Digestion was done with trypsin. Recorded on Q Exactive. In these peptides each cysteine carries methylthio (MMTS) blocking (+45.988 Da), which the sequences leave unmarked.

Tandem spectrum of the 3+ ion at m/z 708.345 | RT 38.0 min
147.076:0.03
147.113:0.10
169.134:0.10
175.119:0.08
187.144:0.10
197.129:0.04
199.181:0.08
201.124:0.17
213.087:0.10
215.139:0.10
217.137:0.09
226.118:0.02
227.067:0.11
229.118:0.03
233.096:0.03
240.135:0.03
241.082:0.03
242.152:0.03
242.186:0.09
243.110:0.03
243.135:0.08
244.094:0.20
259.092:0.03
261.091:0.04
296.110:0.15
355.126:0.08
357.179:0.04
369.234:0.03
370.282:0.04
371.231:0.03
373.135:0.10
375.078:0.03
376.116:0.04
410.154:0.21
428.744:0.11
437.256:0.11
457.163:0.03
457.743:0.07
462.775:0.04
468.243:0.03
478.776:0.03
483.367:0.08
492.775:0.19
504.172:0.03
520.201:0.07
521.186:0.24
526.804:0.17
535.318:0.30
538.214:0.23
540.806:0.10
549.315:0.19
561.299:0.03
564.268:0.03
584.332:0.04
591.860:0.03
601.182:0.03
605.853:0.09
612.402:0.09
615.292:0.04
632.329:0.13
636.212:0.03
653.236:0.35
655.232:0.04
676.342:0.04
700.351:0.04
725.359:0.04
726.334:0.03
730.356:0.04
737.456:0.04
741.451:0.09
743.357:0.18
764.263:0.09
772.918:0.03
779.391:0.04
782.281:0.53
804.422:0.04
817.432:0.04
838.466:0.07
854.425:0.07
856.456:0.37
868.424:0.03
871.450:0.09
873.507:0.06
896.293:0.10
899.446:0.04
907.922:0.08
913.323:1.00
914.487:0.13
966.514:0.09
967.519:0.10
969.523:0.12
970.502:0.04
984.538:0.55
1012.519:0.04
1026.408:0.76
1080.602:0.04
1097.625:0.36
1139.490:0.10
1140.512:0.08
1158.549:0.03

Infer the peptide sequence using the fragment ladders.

The precursor at m/z 708.345, charge 3+, has a neutral mass of 2122.013 Da.

Series: y; read from: C-terminus; start: water plus a proton (19.018):
y1 147.113: +128.095 = K
y2 296.110: +148.997 = C(+45.99)
y3 410.154: +114.044 = N
y4 538.214: +128.060 = Q
y5 653.236: +115.022 = D
y6 782.281: +129.045 = E
y7 913.323: +131.042 = M
y8 1026.408: +113.085 = L/I
y9 1139.490: +113.082 = L/I
End of the y ladder to MH+: 983.53 = residues not identified by this step

b series (read from the N-terminus; start 1.007, a proton):
b2 242.186: +241.179 = a gap that may be K + L/I (this step gives no order)
b3 370.282: +128.096 = K
b4 483.367: +113.085 = L/I
b5 612.402: +129.035 = E
b6 741.451: +129.049 = E
b8 984.538: +243.087 = a gap that may be D + Q, or E + N, or G + W (this step gives no order)
b9 1097.625: +113.087 = L/I

So far the sequence reads [gap 241.179]KLEE[gap 243.087]LLMEDQNCK, with masses in place of the unread parts. L is written for L/I.

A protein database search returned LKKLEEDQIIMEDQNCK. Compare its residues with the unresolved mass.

- LK: calculated 241.179, observed 241.179
- DQ: calculated 243.086, observed 243.087
The whole peptide comes to 2122.011 Da, against 2122.013 measured.

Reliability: firm
Assignments: y1 = 147.113; internal-LE-CO = 215.139; internal-ME-CO = 233.096; internal-EE-H2O = 241.082; internal-QI = 242.152; b2 = 242.186; internal-QN = 243.110; internal-LE = 243.135; internal-DQ = 244.094; internal-EE = 259.092; internal-ME = 261.091; y2 = 296.110; internal-EDQ-H2O = 355.126; internal-DQI = 357.179; b3 = 370.282; b6++ = 371.231; internal-EDQ = 373.135; internal-MED = 376.116; y3 = 410.154; b7++ = 428.744; y7++ = 457.163; b4 = 483.367; b8++ = 492.775; y4-H2O = 520.201; y4-NH3 = 521.186; y4 = 538.214; b9-NH3++ = 540.806; b9++ = 549.315; b10++ = 605.853; b5 = 612.402; y5-NH3 = 636.212; y5 = 653.236; b6 = 741.451; y6-H2O = 764.263; y6 = 782.281; b7-H2O = 838.466; y7-NH3 = 896.293; y7 = 913.323; b8-NH3 = 967.519; b8 = 984.538; y8 = 1026.408; b9-NH3 = 1080.602; b9 = 1097.625; y9 = 1139.490